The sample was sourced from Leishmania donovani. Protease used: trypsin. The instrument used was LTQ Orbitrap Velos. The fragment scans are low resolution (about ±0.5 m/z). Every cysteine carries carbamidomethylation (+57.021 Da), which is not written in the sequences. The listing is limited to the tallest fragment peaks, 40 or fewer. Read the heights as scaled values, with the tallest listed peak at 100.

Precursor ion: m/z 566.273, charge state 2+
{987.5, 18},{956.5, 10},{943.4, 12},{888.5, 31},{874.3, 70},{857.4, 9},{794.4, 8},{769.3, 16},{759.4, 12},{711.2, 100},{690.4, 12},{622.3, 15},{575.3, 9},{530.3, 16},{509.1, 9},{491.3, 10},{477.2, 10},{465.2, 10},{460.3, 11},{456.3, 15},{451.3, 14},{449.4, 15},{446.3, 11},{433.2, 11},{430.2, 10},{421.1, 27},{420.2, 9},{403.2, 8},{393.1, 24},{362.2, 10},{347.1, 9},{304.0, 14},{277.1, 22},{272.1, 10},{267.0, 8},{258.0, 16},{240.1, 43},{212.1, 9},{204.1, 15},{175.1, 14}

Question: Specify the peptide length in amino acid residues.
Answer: 11 amino acid residues.

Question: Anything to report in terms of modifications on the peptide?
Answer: No, there is none to report.

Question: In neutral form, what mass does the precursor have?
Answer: First m/z − 1.00728, then × 2: 1130.531 Da.

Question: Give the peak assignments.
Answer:
ion	m/z
y2	204.1
b3-H2O	240.1
b3	258.0
y4	362.2
a4	393.1
b4-H2O	403.2
b4	421.1
y5	433.2
y7	711.2
b8	857.4
y8	874.3
y9	987.5

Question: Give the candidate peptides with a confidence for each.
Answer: GSLYYDASAGK
Match confidence: firm
Runners-up: none close

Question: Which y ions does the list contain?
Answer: y2, y4, y5, y7, y8 and y9.

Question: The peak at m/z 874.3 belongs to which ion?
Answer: Assignment for m/z 874.3: y8, i.e. the last 8 residues (YYDASAGK), charge 1+.